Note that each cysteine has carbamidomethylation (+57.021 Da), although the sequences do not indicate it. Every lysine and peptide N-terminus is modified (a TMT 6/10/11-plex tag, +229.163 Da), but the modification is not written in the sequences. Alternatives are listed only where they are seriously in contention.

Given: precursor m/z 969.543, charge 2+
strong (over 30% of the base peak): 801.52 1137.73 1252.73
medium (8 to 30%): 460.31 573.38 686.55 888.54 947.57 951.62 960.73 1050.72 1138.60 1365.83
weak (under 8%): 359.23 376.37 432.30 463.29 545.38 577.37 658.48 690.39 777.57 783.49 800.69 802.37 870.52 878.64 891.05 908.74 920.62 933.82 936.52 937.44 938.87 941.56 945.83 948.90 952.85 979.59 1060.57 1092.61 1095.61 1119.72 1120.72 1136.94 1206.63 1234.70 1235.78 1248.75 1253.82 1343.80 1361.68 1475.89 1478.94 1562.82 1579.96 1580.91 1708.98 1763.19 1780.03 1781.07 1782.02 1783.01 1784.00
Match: ETLLN[Deamidated]SATTSLNSK [almost certain, 99%]
PTMs: deamidation on N5
Chemical formula: C77[13C]8H146N18[15N]2O30
Calculated monoisotopic mass: 1937.0723 Da
Matched intensity: 81%
Backbone bonds with an ion: 13 of 13
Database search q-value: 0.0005
Protein's organism: Homo sapiens
Measured neutral mass: 1937.071 Da
Residues whose order the peaks leave open: none
Assigned peaks: 376.37 = y1+; 432.30 = a2+; 460.31 = b2+; 463.29 = y2+; 545.38 = a3+; 573.38 = b3+; 577.37 = y3+; 658.48 = a4+; 686.55 = b4+; 690.39 = y4+; 777.57 = y5+; 783.49 = b5-H2O+; 801.52 = b5+; 802.37 = b5+ M+1; 870.52 = b6-H2O+; 878.64 = y6+; 888.54 = b6+; 941.56 = b7-H2O+; 960.73 = p-H2O++; 979.59 = y7+; 1050.72 = y8+; 1060.57 = b8+; 1119.72 = y9-H2O+; 1137.73 = y9+; 1138.60 = y9+ M+1; 1234.70 = y10-H2O+; 1248.75 = b10+; 1252.73 = y10+; 1253.82 = y10+ M+1; 1343.80 = b11-H2O+; 1361.68 = b11+; 1365.83 = y11+; 1475.89 = b12+; 1478.94 = y12+; 1579.96 = y13+; 1580.91 = y13+ M+1

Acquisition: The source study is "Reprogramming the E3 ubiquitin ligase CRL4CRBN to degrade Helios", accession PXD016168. The sample derives from Homo sapiens. Sample conditions: run type: fraction series; strain: Jurkat; material: cells; health: T-cell acute lymphoblastic leukemia cell line; time: 4 hours; tmt channels: vehicle (DMSO) x3, ALV1 1 µM, ALV2 1 µM; fraction: 16. Cleaved with trypsin. Peptides were fragmented with CID and the spectra were recorded on Orbitrap Fusion Lumos. Fragment masses are of low resolution, good to about 0.5 m/z.